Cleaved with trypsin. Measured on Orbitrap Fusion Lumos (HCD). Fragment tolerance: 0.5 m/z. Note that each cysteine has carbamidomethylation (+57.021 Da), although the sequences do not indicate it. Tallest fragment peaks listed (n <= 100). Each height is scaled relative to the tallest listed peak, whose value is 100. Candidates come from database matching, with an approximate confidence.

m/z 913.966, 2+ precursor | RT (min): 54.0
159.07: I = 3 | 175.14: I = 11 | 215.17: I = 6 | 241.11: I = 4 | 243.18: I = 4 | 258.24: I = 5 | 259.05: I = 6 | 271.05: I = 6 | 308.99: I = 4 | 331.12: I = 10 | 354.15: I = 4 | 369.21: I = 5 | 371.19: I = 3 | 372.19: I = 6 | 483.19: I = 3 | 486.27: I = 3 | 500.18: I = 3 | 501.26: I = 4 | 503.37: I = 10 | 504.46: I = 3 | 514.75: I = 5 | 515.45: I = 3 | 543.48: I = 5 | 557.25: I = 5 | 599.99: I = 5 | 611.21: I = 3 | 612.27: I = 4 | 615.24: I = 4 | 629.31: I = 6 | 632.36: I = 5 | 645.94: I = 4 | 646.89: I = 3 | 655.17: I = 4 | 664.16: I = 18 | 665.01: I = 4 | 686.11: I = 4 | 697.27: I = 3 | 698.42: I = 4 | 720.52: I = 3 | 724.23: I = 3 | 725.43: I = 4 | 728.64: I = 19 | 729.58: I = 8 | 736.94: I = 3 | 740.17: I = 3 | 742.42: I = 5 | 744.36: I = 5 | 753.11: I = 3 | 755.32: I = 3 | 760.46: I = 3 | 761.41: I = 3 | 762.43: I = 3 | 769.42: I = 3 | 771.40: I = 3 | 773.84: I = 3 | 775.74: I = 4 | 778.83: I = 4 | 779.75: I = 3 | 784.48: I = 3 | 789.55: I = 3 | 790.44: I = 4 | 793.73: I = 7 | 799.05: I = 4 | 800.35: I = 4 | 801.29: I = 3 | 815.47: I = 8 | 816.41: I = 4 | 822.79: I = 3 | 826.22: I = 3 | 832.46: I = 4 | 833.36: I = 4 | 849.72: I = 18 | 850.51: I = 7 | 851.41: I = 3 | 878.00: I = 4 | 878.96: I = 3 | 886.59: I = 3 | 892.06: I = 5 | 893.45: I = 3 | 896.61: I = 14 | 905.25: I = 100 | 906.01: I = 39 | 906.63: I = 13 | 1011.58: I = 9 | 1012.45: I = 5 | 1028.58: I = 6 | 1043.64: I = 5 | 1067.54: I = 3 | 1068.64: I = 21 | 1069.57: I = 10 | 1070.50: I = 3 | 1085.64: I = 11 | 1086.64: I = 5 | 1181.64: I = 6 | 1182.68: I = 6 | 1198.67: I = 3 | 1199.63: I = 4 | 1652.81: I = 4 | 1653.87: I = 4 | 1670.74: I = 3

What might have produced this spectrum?
ELEEQLGPVAEETRAR [confident]

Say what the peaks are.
{"y1": 175.14, "a2": 215.17, "b2": 243.18, "b3-H2O": 354.15, "b3": 372.19, "b4-H2O": 483.19, "y4-NH3": 486.27, "b4": 501.26, "y4": 503.37, "y4 iso1": 504.46, "b5-H2O": 611.21, "b5-NH3": 612.27, "b5": 629.31, "y5": 632.36, "y12^2+": 664.16, "b6-NH3": 725.43, "y13^2+": 728.64, "b6": 742.42, "y6-NH3": 744.36, "y6": 761.41, "a7": 771.40, "y7-NH3": 815.47, "y7-NH3 iso1": 816.41, "y7": 832.46, "y15^2+": 849.72, "b8": 896.61, "p-H2O^2+": 905.25, "y9-NH3": 1011.58, "y9-NH3 iso1": 1012.45, "y9": 1028.58, "y10-H2O": 1067.54, "y10-NH3": 1068.64, "y10-NH3 iso1": 1069.57, "y10": 1085.64, "y10 iso1": 1086.64, "y11-NH3": 1181.64, "y11-NH3 iso1": 1182.68, "y11": 1198.67, "b15": 1652.81, "b15 iso1": 1653.87}